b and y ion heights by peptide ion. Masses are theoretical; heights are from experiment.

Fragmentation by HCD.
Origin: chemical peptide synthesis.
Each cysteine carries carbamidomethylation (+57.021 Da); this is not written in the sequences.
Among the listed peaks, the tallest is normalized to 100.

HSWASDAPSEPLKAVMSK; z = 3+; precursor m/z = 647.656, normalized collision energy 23
147.113 10 y1+
225.098 68 b2+
365.185 7 y3+
426.685 7 b8++
437.265 54 y8++
593.829 54 y11++
629.347 90 y12++
663.386 7 y6+
684.274 50 b6+
730.377 20 y14++
755.311 54 b7+
765.895 30 y15++
854.412 12 b16++
858.935 100 y16++
873.523 55 y8+
902.451 66 y17++
1068.438 32 b10+
1089.597 7 y10+
1186.650 12 y11+

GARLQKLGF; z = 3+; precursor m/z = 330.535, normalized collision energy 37
129.066 23 b2+
143.087 18 b3++
166.086 87 y1+
223.108 44 y2+
285.167 100 b3+
353.218 31 y6++
384.248 4 b7++
398.251 32 b4+
412.759 2 b8++
431.269 4 y7++
464.287 17 y4+
654.405 8 b6+

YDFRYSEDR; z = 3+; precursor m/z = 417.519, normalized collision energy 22
175.119 3 y1+
253.614 1 y4++
279.098 7 b2+
290.146 4 y2+
291.637 1 b4++
335.146 1 y5++
413.196 4 y6++
416.685 1 b6++
419.188 3 y3+
481.206 1 b7++
486.730 71 y7++
506.221 2 y4+
544.244 100 y8++
582.267 1 b4+
669.284 1 y5+

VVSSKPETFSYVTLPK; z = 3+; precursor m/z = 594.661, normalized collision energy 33
147.113 24 y1+
199.144 44 b2+
244.166 100 y2+
251.155 4 b5++
357.250 8 y3+
414.727 7 b8++
458.297 13 y4+
501.303 3 b5+
557.366 12 y5+
641.340 22 y11++
705.387 12 y12++
720.429 8 y6+
727.398 4 b7+
748.903 3 y13++
792.419 55 y14++
807.461 21 y7+
828.446 41 b8+
841.954 16 y15++
954.529 8 y8+
1055.577 8 y9+
1184.620 5 y10+
1281.672 51 y11+